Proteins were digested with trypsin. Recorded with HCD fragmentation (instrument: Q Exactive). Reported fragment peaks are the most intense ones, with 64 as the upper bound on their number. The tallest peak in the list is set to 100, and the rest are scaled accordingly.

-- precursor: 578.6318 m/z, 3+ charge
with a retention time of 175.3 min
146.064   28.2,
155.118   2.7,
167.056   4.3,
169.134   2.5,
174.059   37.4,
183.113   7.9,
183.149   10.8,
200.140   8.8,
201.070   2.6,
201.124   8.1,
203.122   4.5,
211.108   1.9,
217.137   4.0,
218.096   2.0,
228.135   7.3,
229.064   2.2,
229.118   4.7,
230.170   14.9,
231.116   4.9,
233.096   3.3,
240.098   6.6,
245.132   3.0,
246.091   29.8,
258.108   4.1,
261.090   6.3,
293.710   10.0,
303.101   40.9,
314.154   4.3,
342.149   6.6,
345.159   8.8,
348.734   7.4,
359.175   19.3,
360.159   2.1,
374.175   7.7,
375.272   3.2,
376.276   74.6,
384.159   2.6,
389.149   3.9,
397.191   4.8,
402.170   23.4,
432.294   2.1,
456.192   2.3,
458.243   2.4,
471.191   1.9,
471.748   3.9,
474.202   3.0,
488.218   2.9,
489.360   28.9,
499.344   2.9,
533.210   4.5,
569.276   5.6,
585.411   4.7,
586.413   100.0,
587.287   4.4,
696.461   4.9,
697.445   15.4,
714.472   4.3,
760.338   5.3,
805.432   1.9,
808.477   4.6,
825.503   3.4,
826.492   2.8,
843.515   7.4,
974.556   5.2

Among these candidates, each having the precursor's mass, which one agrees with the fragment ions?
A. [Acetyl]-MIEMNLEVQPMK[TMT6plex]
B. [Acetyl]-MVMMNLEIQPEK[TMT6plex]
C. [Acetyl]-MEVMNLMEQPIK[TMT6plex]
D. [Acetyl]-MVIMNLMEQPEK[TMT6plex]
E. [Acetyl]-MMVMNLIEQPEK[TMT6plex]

Answer: C

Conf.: 99%
Ion assignments: a(1) at 146.064, b(1) at 174.059, internal NL-CO at 200.140, internal EV-CO at 201.124, internal VM-CO at 203.122, internal EV-H2O at 211.108, internal LM-CO at 217.137, internal MN-CO at 218.096, internal NL at 228.135, internal EV at 229.118, cleaved tag at 230.170, internal VM at 231.116, internal ME-CO at 233.096, internal EQ-H2O at 240.098, internal LM at 245.132, internal MN at 246.091, internal EQ at 258.108, internal ME at 261.090, y(3)(2+) at 293.710, b(2) at 303.101, internal EVM-H2O at 342.149, internal VMN at 345.159, internal MNL at 359.175, internal EVM at 360.159, a(3) at 374.175, y(1) at 376.276, b(3)-H2O at 384.159, internal MEQ at 389.149, b(3) at 402.170, internal VMNL at 458.243, internal EVMN at 474.202, internal NLME at 488.218, y(2) at 489.360, b(4) at 533.210, y(3) at 586.413, y(4)-H2O at 696.461, y(4)-NH3 at 697.445, y(4) at 714.472, b(6) at 760.338, y(5)-H2O at 825.503, y(5)-NH3 at 826.492, y(5) at 843.515, y(6) at 974.556